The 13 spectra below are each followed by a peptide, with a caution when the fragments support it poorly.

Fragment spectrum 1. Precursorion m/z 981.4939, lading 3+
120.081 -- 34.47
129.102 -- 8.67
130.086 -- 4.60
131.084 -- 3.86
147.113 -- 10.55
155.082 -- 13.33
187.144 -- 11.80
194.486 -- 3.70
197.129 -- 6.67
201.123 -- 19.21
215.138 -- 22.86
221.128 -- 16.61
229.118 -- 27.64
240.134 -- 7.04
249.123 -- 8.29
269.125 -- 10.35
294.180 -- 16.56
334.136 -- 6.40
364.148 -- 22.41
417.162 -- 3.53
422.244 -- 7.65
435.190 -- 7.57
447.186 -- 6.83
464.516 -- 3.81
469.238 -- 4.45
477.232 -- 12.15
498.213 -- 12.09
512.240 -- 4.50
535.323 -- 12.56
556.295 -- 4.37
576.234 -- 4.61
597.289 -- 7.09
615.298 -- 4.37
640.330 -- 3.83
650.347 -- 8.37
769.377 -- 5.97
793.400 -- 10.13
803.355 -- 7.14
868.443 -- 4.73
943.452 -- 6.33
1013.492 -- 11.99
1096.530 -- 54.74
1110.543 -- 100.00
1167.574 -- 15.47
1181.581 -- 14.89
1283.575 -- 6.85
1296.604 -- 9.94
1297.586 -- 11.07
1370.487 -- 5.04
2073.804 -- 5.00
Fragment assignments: 147.11 [y1], 294.18 [y2], 422.24 [y3], 535.32 [y4], 650.35 [y5], 793.40 [y6], 1013.49 [y8], 1110.54 [y9], 1181.58 [y10], 1296.60 [y11], 229.12 [b2], 615.30 [b6], 129.10 [y1-H2O], 130.09 [y1-NH3], 498.21 [b5-H2O], 597.29 [b6-H2O], 769.38 [b8-H2O], 868.44 [b9-H2O], 201.12 [a2], 155.08 [internal PG], 187.14 [internal TI-CO], 197.13 [internal TI-H2O], 215.14 [internal TI], 221.13 [internal TF-CO], 249.12 [internal TF], 334.14 [internal FDA], 364.15 [internal TFD], 417.16 [internal EEGT], 477.23 [internal ITFD], 120.08 [immonium F]
Possible peptides: {"VEEGTVATVGQTIITFDAPGYE(me)DLQFK": "40%", "none of these": "60%"}
Observed mass: 2941.460 Da

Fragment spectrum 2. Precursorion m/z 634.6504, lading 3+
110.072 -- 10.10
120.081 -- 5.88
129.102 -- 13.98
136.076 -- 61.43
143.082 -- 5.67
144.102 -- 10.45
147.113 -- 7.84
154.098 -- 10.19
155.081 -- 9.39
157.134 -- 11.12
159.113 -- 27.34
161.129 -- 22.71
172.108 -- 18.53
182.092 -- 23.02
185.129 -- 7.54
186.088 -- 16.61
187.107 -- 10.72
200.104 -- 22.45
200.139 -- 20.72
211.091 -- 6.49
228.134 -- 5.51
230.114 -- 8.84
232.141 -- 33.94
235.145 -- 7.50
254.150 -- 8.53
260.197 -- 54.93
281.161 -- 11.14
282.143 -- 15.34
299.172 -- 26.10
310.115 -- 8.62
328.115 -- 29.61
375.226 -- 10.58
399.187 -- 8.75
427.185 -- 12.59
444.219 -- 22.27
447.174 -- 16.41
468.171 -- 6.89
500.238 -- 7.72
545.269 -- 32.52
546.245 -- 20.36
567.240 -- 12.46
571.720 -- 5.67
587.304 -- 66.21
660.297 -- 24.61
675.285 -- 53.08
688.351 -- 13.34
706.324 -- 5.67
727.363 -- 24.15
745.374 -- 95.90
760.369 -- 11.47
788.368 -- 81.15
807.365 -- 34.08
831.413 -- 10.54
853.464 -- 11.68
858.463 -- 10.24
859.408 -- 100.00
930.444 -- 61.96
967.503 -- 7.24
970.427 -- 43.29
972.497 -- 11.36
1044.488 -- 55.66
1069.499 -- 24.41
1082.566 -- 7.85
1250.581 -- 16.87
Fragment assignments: none made
Possible peptides: unassigned
Observed mass: 1900.929 Da

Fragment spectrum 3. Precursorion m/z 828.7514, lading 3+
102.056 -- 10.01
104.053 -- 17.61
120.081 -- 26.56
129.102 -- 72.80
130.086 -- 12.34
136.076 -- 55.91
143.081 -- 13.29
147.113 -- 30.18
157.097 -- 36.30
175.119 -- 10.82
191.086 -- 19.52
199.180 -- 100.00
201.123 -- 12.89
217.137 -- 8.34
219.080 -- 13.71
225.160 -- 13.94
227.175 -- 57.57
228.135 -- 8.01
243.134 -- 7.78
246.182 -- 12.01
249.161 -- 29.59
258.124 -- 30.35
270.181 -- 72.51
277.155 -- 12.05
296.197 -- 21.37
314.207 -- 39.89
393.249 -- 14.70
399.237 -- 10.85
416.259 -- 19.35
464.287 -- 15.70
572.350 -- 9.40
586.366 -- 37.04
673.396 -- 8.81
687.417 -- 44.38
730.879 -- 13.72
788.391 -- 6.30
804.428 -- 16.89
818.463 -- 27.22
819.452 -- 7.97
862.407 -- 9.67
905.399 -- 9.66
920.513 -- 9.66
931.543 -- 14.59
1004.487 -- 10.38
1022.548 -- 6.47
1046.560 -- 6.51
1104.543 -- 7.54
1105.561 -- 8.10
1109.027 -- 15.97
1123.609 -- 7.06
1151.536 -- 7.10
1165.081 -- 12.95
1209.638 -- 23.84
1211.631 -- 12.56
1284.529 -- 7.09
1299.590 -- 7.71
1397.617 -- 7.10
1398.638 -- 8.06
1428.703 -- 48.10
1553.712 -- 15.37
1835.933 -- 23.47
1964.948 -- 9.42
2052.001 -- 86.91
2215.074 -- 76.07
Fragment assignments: 416.26 [y3], 586.37 [y5], 687.42 [y6], 818.46 [y7], 931.54 [y8], 1046.56 [y9], 730.88 [y12(2+)], 788.39 [y13(2+)], 1835.93 [y15], 2052.00 [y17], 2215.07 [y18], 157.10 [b2], 270.18 [b3], 1553.71 [b13], 399.24 [y3-NH3], 129.10 [a2], 228.14 [internal VQ], 249.16 [internal IY-CO], 277.16 [internal IY], 102.06 [immonium E], 104.05 [immonium M], 120.08 [immonium F], 136.08 [immonium Y]
Possible peptides: {"GVIYSEFIDREEDIMTGIVQR(me)": "55%", "none of these": "45%"}
Observed mass: 2483.232 Da

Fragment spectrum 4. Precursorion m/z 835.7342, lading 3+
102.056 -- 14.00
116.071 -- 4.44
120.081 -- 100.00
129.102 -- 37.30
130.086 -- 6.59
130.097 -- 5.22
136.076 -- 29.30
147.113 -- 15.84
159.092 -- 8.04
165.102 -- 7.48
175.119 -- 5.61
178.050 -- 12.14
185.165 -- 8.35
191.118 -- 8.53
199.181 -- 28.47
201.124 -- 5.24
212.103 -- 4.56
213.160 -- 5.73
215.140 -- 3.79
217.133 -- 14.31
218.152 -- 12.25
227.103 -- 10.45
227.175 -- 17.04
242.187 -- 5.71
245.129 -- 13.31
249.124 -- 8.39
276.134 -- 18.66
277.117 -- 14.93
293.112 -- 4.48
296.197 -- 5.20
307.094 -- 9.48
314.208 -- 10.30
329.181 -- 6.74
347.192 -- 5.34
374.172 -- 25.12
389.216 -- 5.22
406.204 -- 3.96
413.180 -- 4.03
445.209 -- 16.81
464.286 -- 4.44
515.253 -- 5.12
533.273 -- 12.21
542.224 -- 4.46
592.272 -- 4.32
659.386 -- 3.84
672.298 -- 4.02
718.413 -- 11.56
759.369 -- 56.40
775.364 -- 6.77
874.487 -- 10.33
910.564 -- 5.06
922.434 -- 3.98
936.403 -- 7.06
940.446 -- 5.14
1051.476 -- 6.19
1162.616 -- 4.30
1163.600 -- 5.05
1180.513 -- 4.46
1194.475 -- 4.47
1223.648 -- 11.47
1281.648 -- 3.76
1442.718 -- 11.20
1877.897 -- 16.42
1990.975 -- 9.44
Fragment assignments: none made
Possible peptides: unidentified
Observed mass: 2504.181 Da

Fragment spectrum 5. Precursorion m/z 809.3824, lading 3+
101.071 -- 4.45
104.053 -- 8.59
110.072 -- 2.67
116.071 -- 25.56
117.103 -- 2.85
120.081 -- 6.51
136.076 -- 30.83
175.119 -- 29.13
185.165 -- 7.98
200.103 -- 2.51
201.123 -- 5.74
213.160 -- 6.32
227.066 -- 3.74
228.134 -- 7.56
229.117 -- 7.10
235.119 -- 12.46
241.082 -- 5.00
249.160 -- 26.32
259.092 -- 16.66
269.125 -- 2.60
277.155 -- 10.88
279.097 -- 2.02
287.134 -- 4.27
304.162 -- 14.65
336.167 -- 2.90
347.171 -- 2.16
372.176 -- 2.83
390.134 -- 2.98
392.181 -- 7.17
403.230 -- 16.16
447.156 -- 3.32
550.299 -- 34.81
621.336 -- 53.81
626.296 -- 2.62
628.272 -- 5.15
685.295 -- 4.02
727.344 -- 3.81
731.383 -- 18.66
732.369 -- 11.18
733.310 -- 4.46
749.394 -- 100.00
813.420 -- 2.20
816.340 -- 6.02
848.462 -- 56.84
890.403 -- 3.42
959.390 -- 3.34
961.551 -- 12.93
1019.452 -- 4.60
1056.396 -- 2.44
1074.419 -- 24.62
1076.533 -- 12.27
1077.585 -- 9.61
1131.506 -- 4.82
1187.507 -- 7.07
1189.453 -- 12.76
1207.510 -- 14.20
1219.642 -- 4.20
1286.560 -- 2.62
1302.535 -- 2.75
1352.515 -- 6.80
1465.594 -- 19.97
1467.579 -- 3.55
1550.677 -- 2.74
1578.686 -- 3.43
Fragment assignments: 175.12 [y1], 304.16 [y2], 403.23 [y3], 550.30 [y4], 621.34 [y5], 749.39 [y6], 848.46 [y7], 961.55 [y8], 1219.64 [y10], 277.16 [b2], 392.18 [b3], 626.30 [b5], 727.34 [b6], 890.40 [b7], 1019.45 [b8], 1207.51 [b10], 1465.59 [b12], 1578.69 [b13], 287.13 [y2-NH3], 731.38 [y6-H2O], 732.37 [y6-NH3], 249.16 [a2], 1550.68 [a13], 185.17 [internal LV-CO], 200.10 [internal QA], 201.12 [internal DL-CO], 213.16 [internal LV], 228.13 [internal VQ], 229.12 [internal DL], 235.12 [internal PH], 241.08 [internal E(me)D-H2O], 259.09 [internal E(me)D], 279.10 [internal YD], 336.17 [internal PHT], 347.17 [internal QAF], 372.18 [internal E(me)DL], 390.13 [internal ME(me)D], 447.16 [internal GME(me)D], 628.27 [internal PHTYE], 685.30 [internal PHTYEG], 101.07 [immonium Q], 104.05 [immonium M], 110.07 [immonium H], 120.08 [immonium F], 136.08 [immonium Y]
Possible peptides: {"IYDPHTYEGME(me)DLVQAFVER": "60%", "IYDPHTYEGMED(me)LVQAFVER": "30%"}
Too few site-determining ions to place the modification firmly.
Protein match: Phosphate acetyltransferase (pta, P39646) | Observed mass: 2425.125 Da

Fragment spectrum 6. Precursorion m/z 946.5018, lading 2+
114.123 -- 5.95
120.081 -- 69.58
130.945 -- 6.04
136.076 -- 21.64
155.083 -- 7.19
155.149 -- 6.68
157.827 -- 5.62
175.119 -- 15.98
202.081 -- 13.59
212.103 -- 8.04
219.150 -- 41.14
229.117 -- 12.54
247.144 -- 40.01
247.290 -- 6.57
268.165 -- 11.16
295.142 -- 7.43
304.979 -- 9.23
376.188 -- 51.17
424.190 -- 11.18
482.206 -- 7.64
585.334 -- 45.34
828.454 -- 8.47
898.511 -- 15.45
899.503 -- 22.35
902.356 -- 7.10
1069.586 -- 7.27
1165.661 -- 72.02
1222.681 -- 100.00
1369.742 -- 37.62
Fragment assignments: none made
Possible peptides: unassigned
Observed mass: 1890.989 Da

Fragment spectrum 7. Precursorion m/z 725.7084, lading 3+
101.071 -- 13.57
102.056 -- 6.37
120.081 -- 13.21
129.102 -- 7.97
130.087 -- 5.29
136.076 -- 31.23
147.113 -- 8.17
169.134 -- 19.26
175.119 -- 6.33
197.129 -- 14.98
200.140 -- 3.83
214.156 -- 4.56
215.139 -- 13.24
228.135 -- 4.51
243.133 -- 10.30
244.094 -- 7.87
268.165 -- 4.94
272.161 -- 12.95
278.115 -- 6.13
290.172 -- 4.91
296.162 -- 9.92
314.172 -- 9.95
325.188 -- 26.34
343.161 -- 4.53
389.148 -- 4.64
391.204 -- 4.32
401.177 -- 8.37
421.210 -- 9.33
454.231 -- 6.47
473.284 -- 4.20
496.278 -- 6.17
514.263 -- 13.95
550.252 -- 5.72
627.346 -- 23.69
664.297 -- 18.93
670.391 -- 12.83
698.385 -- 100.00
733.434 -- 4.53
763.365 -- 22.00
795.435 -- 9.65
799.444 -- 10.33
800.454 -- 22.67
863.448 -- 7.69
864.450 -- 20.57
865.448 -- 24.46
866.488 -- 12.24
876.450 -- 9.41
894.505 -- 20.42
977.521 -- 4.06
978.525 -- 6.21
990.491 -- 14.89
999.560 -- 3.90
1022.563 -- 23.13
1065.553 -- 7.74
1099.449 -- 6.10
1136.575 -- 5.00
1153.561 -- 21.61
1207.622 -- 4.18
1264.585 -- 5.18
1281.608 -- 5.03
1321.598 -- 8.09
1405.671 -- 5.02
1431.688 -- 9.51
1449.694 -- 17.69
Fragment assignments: 147.11 [y1], 290.17 [y2], 421.21 [y3], 550.25 [y4], 664.30 [y5], 763.37 [y6], 876.45 [y7], 990.49 [y8], 1153.56 [y9], 1281.61 [y10], 401.18 [b3], 514.26 [b4], 627.35 [b5], 314.17 [b5(2+)], 698.39 [b6], 795.44 [b7], 894.51 [b8], 1022.56 [b9], 129.10 [y1-H2O], 130.09 [y1-NH3], 272.16 [y2-H2O], 1264.59 [y10-NH3], 670.39 [a6], 169.13 [internal PV-CO], 197.13 [internal PV], 200.14 [internal VQ-CO], 228.14 [internal VQ], 244.09 [internal NE], 268.17 [internal APV], 278.12 [internal YN], 325.19 [internal PVQ], 343.16 [internal VNE], 101.07 [immonium Q], 102.06 [immonium E], 136.08 [immonium Y]
Possible peptides: {"REDLIAPVQYNLVNEME(me)K": "90%"}
Chemical formula: C95H155N25O31S | Calculated monoisotopic mass: 2174.1042 Da | Bonds covered: 15 of 17 | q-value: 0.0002 | Protein match: Uncharacterized acyl--CoA ligase YtcI (ytcI, C0SPB0) | Observed mass: 2174.103 Da | Residues the ladder does not order: R1-D3

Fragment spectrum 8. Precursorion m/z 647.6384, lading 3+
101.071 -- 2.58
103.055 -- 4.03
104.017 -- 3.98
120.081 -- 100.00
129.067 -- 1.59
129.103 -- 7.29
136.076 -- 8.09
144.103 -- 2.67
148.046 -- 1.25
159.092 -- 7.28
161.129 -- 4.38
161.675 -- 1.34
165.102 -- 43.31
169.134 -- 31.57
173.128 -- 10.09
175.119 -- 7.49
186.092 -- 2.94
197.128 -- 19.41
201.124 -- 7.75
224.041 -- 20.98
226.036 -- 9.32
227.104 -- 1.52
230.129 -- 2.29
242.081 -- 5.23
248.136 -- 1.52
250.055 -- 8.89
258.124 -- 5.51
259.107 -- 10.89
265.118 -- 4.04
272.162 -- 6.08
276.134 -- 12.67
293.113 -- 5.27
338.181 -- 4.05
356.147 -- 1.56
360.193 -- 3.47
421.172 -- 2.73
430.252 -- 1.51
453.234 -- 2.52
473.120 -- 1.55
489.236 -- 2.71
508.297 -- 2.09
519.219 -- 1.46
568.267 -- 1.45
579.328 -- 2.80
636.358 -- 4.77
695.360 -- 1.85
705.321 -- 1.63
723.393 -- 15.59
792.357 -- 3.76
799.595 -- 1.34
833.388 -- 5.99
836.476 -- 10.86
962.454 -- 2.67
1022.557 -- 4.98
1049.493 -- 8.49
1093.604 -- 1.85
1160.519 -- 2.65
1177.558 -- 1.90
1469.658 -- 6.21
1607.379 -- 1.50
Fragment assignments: 453.23 [y3], 568.27 [y4], 705.32 [y5], 792.36 [y6], 962.45 [y8], 1049.49 [y9], 1177.56 [y10], 1469.66 [y12], 833.39 [y14(2+)], 276.13 [b2], 129.10 [y1-H2O], 272.16 [y2-H2O], 1160.52 [y10-NH3], 258.12 [b2-H2O], 259.11 [b2-NH3], 248.14 [a2], 338.18 [internal LSH], 360.19 [internal PVY], 421.17 [internal YEQ], 489.24 [internal PVYE], 101.07 [immonium Q], 120.08 [immonium F], 136.08 [immonium Y]
Possible peptides: {"FQPVYEQSGLSHDYE(me)K": "80%", "FQPVYEQSGLSHDYEK(me)": "10%"}
Too few site-determining ions to place the modification firmly.
Protein match: 2-oxoglutarate dehydrogenase E1 component (odhA, P23129) | Observed mass: 1939.893 Da

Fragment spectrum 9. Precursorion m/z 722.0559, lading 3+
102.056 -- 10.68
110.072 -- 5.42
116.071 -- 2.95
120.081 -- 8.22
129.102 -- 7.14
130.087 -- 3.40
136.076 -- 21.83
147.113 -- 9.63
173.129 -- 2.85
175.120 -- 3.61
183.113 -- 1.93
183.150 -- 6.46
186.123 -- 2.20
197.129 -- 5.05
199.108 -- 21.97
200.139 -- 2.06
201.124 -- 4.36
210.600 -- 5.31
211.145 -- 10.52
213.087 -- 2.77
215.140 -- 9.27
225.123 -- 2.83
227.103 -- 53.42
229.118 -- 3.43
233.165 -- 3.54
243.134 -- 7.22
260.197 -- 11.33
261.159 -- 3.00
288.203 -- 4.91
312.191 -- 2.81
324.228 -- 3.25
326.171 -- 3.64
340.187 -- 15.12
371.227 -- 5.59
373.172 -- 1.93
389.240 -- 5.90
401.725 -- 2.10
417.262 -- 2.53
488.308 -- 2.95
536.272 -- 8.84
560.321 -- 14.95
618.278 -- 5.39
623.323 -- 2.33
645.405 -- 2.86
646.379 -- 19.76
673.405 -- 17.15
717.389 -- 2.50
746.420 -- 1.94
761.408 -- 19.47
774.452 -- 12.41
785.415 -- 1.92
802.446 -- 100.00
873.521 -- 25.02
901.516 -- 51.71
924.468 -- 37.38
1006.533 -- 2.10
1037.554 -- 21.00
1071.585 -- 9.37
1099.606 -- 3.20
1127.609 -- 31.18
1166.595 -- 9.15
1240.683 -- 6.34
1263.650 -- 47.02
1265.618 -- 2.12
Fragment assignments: 147.11 [y1], 260.20 [y2], 389.24 [y3], 488.31 [y4], 646.38 [y6], 761.41 [y7], 924.47 [y8], 1037.55 [y9], 1166.60 [y10], 1263.65 [y11], 417.26 [b3], 560.32 [b4], 673.41 [b5], 802.45 [b6], 401.73 [b6(2+)], 901.52 [b7], 1127.61 [b9], 129.10 [y1-H2O], 130.09 [y1-NH3], 371.23 [y3-H2O], 623.32 [y11-H2O(2+)], 785.42 [b6-NH3], 645.41 [a5], 774.45 [a6], 873.52 [a7], 173.13 [internal TV-CO], 183.11 [internal TV-H2O], 197.13 [internal VP], 199.11 [internal PE-CO], 201.12 [internal TV], 215.14 [internal IE-CO], 225.12 [internal IE-H2O], 227.10 [internal PE], 229.12 [internal EV], 233.17 [internal LF-CO], 243.13 [internal IE], 261.16 [internal LF], 326.17 [internal EVP], 340.19 [internal PEI], 373.17 [internal DGTV], 618.28 [internal PEIYD], 102.06 [immonium E], 120.08 [immonium F], 136.08 [immonium Y]
Possible peptides: {"RLFE(me)IEVPEIYDGTVELK": "85%", "none of these": "15%"}
Chemical formula: C100H158N22O31 | Calculated monoisotopic mass: 2163.1463 Da | Bonds covered: 14 of 17 | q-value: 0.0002 | Protein match: Transcription termination/antitermination protein NusA (nusA, P32727) | Observed mass: 2163.146 Da | Residues the ladder does not order: R1-F3, G13-T14

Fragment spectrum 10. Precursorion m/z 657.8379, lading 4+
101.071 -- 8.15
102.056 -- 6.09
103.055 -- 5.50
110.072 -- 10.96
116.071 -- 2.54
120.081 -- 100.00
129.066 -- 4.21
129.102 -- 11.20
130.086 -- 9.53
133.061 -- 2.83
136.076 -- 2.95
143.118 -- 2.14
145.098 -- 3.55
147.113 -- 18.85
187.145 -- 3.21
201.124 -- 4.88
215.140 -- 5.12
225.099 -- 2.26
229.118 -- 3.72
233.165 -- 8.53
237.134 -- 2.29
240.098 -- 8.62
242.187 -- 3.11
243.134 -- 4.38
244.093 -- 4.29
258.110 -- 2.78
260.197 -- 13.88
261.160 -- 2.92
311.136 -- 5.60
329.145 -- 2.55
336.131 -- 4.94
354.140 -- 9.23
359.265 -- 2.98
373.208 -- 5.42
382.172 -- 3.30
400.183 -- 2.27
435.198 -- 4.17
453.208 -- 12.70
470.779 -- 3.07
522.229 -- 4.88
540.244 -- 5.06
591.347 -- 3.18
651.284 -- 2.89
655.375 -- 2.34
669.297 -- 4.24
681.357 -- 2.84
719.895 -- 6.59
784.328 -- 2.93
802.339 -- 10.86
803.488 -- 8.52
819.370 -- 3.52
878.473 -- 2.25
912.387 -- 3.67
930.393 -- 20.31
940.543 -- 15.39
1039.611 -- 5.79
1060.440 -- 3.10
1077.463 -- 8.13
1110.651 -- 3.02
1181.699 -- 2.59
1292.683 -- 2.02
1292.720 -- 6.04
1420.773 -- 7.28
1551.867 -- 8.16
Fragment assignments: 147.11 [y1], 260.20 [y2], 359.27 [y3], 803.49 [y7], 940.54 [y8], 470.78 [y8(2+)], 1039.61 [y9], 1110.65 [y10], 1181.70 [y11], 591.35 [y11(2+)], 655.38 [y12(2+)], 719.90 [y13(2+)], 1551.87 [y14], 354.14 [b3], 453.21 [b4], 540.24 [b5], 802.34 [b7], 930.39 [b8], 1077.46 [b9], 129.10 [y1-H2O], 130.09 [y1-NH3], 242.19 [y2-H2O], 1292.72 [y12-NH3], 1420.77 [y13-H2O], 336.13 [b3-H2O], 435.20 [b4-H2O], 522.23 [b5-H2O], 669.30 [b6-H2O], 784.33 [b7-H2O], 912.39 [b8-H2O], 1060.44 [b9-NH3], 102.06 [a1], 215.14 [internal LE-CO], 225.10 [internal SH], 233.17 [internal FL-CO], 237.13 [internal HV], 240.10 [internal EQ-H2O], 243.13 [internal LE], 244.09 [internal DQ], 258.11 [internal EQ], 261.16 [internal FL], 311.14 [internal EQA-H2O], 329.15 [internal EQA], 400.18 [internal EQAA], 101.07 [immonium Q], 110.07 [immonium H], 120.08 [immonium F]
Possible peptides: {"ESHVSFDQFLEQAAVHSTE(me)LVLK": "85%", "none of these": "15%"}
Chemical formula: C118H182N30O38 | Calculated monoisotopic mass: 2627.3231 Da | Bonds covered: 16 of 22 | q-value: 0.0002 | Protein match: 5'-methylthioadenosine/S-adenosylhomocysteine nucleosidase (mtnN, O32028) | Observed mass: 2627.322 Da | Residues the ladder does not order: E1-H3, F6-D7, S17-L20

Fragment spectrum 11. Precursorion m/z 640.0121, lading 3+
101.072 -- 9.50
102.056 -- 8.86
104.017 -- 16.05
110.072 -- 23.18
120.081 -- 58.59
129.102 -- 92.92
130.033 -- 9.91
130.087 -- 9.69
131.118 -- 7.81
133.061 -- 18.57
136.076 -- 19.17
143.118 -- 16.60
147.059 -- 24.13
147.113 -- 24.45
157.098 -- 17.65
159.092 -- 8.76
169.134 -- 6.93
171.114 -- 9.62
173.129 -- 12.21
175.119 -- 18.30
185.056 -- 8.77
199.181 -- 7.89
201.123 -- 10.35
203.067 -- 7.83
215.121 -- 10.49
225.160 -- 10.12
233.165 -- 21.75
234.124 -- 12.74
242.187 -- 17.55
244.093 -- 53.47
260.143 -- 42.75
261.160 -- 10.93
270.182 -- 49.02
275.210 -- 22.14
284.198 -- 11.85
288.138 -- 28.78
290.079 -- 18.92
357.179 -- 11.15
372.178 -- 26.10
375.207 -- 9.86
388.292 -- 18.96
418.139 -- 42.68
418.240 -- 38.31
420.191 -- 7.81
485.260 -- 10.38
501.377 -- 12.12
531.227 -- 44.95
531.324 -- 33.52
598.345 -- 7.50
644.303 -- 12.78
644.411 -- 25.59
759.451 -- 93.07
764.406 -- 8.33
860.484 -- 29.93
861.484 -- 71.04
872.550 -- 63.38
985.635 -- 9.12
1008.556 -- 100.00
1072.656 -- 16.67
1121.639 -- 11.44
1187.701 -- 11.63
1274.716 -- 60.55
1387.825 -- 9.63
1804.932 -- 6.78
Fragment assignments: none made
Possible peptides: no reliable match
Observed mass: 1917.014 Da

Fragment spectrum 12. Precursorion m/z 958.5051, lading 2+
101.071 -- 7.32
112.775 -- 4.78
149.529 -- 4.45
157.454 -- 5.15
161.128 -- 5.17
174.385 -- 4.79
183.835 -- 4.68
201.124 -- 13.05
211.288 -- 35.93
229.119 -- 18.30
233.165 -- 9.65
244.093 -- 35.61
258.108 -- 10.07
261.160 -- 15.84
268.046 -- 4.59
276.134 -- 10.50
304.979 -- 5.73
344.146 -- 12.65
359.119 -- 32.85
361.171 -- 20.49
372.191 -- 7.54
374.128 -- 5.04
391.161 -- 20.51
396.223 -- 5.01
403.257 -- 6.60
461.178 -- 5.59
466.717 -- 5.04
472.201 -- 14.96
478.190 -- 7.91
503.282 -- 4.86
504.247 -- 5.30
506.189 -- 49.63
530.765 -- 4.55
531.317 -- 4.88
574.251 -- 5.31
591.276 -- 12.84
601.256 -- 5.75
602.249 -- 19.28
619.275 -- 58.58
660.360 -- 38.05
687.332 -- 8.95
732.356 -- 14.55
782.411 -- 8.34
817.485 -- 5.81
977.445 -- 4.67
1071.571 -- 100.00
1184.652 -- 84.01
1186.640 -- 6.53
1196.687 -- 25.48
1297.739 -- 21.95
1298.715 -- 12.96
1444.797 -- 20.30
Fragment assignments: none made
Possible peptides: unknown
Observed mass: 1914.996 Da

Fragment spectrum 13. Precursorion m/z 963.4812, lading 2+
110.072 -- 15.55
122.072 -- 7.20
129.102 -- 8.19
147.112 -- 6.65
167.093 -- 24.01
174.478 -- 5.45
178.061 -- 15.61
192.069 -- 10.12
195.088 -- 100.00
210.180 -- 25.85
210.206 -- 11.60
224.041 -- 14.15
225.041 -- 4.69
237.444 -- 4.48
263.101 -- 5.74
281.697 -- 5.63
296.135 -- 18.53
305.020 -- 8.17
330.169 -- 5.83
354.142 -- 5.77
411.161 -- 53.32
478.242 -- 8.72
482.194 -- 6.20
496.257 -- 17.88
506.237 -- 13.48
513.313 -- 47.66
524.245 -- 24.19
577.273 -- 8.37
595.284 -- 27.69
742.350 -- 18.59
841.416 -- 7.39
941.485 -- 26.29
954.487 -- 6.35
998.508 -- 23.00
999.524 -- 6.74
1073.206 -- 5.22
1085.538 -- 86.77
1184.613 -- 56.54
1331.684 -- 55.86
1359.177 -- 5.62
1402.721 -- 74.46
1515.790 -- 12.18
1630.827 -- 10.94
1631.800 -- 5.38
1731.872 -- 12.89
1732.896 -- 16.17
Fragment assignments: 513.31 [y4], 941.49 [y8], 998.51 [y9], 1085.54 [y10], 1184.61 [y11], 1331.68 [y12], 1402.72 [y13], 1515.79 [y14], 1630.83 [y15], 1731.87 [y16], 195.09 [b2], 296.14 [b3], 411.16 [b4], 524.25 [b5], 595.28 [b6], 742.35 [b7], 841.42 [b8], 506.24 [b5-H2O], 577.27 [b6-H2O], 167.09 [a2], 354.14 [internal HTD], 110.07 [immonium H]
Possible peptides: {"GHTDIAFVSGPMAEPINR(me)": "80%", "none of these": "20%"}
Observed mass: 1924.948 Da

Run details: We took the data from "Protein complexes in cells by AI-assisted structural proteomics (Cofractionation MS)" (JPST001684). Sample origin: Bacillus subtilis subsp. subtilis str. 168. Peptides were generated by digestion with trypsin. Mass spectrometer used: Q Exactive.